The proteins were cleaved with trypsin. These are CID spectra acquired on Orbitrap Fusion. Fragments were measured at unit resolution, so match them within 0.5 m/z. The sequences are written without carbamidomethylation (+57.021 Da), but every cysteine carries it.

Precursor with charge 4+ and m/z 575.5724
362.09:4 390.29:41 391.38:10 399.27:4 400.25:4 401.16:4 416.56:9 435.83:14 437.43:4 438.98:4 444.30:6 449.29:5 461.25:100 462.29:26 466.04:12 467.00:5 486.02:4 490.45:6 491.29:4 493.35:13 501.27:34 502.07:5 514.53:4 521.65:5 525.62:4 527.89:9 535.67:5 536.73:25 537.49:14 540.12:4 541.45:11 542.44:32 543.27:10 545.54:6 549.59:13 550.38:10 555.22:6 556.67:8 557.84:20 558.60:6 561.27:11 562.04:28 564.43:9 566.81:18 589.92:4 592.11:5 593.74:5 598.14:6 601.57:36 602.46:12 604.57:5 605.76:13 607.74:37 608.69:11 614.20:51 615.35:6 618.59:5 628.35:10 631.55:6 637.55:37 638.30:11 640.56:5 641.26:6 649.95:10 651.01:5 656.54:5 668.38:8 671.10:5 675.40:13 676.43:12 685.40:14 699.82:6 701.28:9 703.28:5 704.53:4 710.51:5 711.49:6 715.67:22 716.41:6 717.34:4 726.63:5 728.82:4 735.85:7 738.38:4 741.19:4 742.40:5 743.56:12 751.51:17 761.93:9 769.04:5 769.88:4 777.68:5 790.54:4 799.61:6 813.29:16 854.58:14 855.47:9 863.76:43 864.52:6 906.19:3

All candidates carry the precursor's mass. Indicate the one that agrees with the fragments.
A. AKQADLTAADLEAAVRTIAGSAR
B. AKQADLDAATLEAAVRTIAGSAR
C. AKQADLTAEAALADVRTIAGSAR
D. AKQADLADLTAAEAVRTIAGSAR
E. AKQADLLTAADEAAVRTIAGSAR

Answer: A

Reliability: very high, 99%
Fragment ions: y4 (390.29) | y5 (461.25) | y7 (675.40) | y9 2+ (466.04) | y12 2+ (601.57) | y14 2+ (715.67) | b4 (399.27) | b9 2+ (435.83) | b10 2+ (493.35) | b12 2+ (614.20) | b13 2+ (649.95) | b16 3+ (542.44) | b17 2+ (863.76) | b19 3+ (637.55) | y15 3+ or y10 2+ (501.27) | b14 2+ or b21 3+ (685.40) | y4 M+1 (391.38) | y5 M+1 (462.29)